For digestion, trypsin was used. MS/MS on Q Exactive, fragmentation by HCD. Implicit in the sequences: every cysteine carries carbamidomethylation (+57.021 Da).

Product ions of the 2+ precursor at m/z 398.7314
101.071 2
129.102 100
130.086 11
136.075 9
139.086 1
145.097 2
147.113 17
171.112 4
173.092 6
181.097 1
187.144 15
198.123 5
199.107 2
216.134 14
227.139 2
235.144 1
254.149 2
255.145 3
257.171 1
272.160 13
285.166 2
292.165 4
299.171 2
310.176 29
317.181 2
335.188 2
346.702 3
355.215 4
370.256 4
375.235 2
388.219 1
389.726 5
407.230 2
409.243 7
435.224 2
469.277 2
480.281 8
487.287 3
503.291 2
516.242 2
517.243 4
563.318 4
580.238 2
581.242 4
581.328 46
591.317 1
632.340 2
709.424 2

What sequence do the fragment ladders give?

The precursor, m/z 398.7314 with charge state 2+, has neutral mass 795.448 Da.

y ladder, starting at 19.018 for water plus a proton, read from the C-terminus:
y1 147.113: +128.095 = K
y2 310.176: +163.063 = Y
y3 409.243: +99.067 = V
y4 480.281: +71.038 = A
y5 581.328: +101.047 = T
y6 709.424: +128.096 = K
From: last y ion; to: whole peptide (MH+); difference: 87.03 = S

b ladder (N-terminus first), start = proton (1.007):
b2 216.134: +215.127 = a gap that may be K + S (this step gives no order)
b3 317.181: +101.047 = T
b4 388.219: +71.038 = A
b5 487.287: +99.068 = V
The whole peptide (MH+ - H2O) lies 291.16 above the last b ion, matching a gap that may be K + Y (this step gives no order)

SKTAVYK, calculated mass 795.449 Da, is the peptide that was matched.

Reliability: almost certain
Ions assigned: y1-H2O (129.102), y1-NH3 (130.086), immonium Y (136.075), internal TA-CO (145.097), y1 (147.113), internal AV (171.112), internal TA (173.092), b2-H2O (198.123), b2-NH3 (199.107), b2 (216.134), b5-H2O++ (235.144), internal TAV-H2O (254.149), internal TAV (272.160), y2-H2O (292.165), b3-H2O (299.171), y2 (310.176), b3 (317.181), y6-NH3++ (346.702), y6++ (355.215), b4 (388.219), prec-H2O++ (389.726), y3 (409.243), internal TAVY (435.224), b5-H2O (469.277), y4 (480.281), b5 (487.287), y5-H2O (563.318), y5 (581.328), b6-H2O (632.340), y6 (709.424)